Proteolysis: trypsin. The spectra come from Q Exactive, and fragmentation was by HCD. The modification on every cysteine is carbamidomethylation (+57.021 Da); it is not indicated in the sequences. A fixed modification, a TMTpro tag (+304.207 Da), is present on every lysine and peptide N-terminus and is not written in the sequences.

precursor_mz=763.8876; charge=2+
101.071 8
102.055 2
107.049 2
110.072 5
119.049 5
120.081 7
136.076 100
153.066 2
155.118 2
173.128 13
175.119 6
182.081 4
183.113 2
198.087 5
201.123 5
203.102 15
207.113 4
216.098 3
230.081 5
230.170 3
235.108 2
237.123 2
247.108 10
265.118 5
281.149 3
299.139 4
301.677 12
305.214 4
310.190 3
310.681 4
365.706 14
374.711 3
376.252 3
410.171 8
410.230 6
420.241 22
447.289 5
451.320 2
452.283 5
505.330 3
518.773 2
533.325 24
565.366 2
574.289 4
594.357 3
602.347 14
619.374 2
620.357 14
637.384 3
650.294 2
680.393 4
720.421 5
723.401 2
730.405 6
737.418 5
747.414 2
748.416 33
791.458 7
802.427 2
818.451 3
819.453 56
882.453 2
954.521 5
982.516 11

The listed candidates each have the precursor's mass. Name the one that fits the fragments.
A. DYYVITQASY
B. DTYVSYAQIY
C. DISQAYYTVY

C = DISQAYYTVY.

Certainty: 99%
Peak identities: Imm-Q = 101.071; Imm-Y = 136.076; internal IS-CO = 173.128; y1 = 182.081; internal IS-H2O = 183.113; internal SQ-H2O = 198.087; internal IS = 201.123; internal AY-CO = 207.113; internal SQ = 216.098; internal AY = 235.108; internal YT-CO = 237.123; internal YT-H2O = 247.108; internal YT = 265.118; y2 = 281.149; intact tag = 305.214; b1 = 420.241; a2 = 505.330; b2 = 533.325; b3-H2O = 602.347; b3 = 620.357; a4 = 720.421; b4-H2O = 730.405; b4 = 748.416; a5 = 791.458; b5-NH3 = 802.427; b5 = 819.453; a6 = 954.521; b6 = 982.516